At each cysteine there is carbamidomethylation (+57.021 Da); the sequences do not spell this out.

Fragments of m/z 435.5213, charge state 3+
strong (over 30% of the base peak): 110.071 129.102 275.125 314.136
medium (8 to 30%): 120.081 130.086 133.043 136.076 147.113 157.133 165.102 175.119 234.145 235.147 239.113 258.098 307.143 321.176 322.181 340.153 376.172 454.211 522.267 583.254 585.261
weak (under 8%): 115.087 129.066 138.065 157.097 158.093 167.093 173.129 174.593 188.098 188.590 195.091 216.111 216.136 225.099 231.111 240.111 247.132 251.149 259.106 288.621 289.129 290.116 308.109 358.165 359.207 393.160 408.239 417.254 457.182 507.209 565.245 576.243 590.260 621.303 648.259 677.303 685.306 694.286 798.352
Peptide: HHTMSQEFCK [near certain, 99%]
Modifications: only the fixed ones | Chemical formula: C54H81N17O17S2 | Mass error: -1.3 ppm | Intensity explained: 58% | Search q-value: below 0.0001 | Protein match: E3 ubiquitin-protein ligase BRE1A (Rnf20, Q5DTM8) | Residues: 243-252 | Taxon: Mus musculus | Precursor neutral mass: 1303.542 Da | Order taken from the database: S5-Q6
Fragment assignments:
| m/z | ion |
|---|---|
| 147.113 | y1 |
| 307.143 | y2 |
| 454.211 | y3 |
| 583.254 | y4 |
| 798.352 | y6 |
| 275.125 | b2 |
| 138.065 | b2^2+ |
| 376.172 | b3 |
| 188.590 | b3^2+ |
| 507.209 | b4 |
| 129.102 | y1-18 |
| 130.086 | y1-17 |
| 290.116 | y2-17 |
| 565.245 | y4-18 |
| 694.286 | y5-17 |
| 358.165 | b3-18 |
| 288.621 | b5-18^2+ |
| 247.132 | a2 |
| 239.113 | int HT |
| 308.109 | int FC |
| 457.182 | int HTMS |
| 110.071 | immonium H |
| 120.081 | immonium F |
| 133.043 | immonium C(cam) |

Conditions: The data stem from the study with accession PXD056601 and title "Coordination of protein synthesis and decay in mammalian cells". The sample is from Mus musculus. Protease used: trypsin. Instrument and fragmentation method: Orbitrap Exploris 480, HCD.